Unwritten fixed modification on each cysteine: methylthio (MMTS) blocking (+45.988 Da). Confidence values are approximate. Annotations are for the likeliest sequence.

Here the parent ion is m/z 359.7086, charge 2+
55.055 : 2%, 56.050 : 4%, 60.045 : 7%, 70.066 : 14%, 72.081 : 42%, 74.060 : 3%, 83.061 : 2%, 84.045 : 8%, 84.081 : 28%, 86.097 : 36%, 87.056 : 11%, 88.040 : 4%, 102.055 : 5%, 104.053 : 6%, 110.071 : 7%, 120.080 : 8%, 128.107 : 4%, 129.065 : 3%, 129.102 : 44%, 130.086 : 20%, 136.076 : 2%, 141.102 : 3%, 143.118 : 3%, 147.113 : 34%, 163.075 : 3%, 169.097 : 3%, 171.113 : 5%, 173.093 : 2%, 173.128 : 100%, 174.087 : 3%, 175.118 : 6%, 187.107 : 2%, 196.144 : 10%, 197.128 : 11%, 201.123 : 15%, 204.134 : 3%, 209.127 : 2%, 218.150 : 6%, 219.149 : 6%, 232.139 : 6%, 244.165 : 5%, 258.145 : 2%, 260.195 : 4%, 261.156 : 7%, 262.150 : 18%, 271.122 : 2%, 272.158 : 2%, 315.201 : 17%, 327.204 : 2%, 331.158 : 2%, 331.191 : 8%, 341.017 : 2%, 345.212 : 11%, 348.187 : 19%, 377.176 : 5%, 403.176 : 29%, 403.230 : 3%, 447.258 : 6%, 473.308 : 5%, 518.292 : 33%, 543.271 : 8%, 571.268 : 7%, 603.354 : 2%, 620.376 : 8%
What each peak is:
* 60.045 = a1
* 72.081 = imm. V
* 84.081 = imm. K-NH3
* 86.097 = imm. L/I
* 87.056 = imm. N
* 129.102 = y1-H2O
* 130.086 = y1-NH3
* 143.118 = int(AV-CO)
* 147.113 = y1
* 169.097 = int(VS-H2O)
* 171.113 = int(AV)
* 173.128 = a2
* 187.107 = int(VS)
* 201.123 = b2
* 244.165 = a3
* 258.145 = int(AVS)
* 261.156 = y2
* 272.158 = b3
* 331.158 = y3-NH3
* 348.187 = y3
* 447.258 = y4
* 518.292 = y5
Best candidate: SIAVSNK
Conf.: 99%
Mods: none | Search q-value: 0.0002 | Observed mass: 717.403 Da | Order not fixed by the main ion series: S1-I2

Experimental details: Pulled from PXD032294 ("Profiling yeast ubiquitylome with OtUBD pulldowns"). Source species: Saccharomyces cerevisiae. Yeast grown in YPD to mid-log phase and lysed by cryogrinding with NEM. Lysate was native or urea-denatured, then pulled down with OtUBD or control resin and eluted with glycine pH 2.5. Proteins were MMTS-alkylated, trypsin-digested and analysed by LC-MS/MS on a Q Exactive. Sample details: material: whole cell lysate, affinity pulldown eluate; medium: YPD; time: mid-exponential phase. Proteolytic enzyme: trypsin. Spectra were acquired on Q Exactive.